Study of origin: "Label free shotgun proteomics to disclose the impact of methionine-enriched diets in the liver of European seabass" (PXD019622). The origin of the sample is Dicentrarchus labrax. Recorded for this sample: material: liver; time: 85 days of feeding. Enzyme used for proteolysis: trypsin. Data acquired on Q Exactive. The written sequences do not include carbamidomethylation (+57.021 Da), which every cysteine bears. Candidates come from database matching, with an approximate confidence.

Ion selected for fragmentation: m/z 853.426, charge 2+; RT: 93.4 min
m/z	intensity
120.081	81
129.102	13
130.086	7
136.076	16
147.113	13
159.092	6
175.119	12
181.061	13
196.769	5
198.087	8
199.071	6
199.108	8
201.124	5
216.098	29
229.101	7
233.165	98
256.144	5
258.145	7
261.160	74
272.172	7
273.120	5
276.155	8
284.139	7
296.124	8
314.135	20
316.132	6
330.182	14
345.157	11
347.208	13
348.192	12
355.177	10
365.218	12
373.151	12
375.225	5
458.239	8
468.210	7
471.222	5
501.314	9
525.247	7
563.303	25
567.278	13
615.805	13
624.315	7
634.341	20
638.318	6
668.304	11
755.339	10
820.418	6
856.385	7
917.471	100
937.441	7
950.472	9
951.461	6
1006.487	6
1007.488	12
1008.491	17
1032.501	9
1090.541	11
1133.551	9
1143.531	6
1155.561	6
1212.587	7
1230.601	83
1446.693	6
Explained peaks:
y1 +K: 147.11
y2 +E: 276.16
y3 +V: 375.23
y5 +ST: 563.30
y6 +A: 634.34
y7 +W: 820.42
y8 +P: 917.47
y9 +D: 1032.50
y10 +T: 1133.55
y10(2+): 567.28
y11(2+) +P: 615.81
b2 +LF: 261.16
b3 +S: 348.19
y1-18: 129.10
y1-17: 130.09
y2-18: 258.15
b3-18: 330.18
b4-18: 458.24
a2: 233.17
int(SQ-18): 198.09
int(PT): 199.11
int(TV): 201.12
int(SQ): 216.10
int(PW-28): 256.14
int(PW): 284.14
int(PTD-18): 296.12
int(PTD): 314.14
int(WAS): 345.16
int(PWA): 355.18
int(PTDPWA): 668.30
immonium F: 120.08
immonium W: 159.09
Proposed peptide: LFSQPTDPWASTVEK (0.99)
Modified residues: none
Formula: C78H116N18O25
Explained intensity: 66%
Backbone bonds with an ion: 12 of 14
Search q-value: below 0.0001
Protein's organism: Dicentrarchus labrax
Measured neutral mass: 1704.837 Da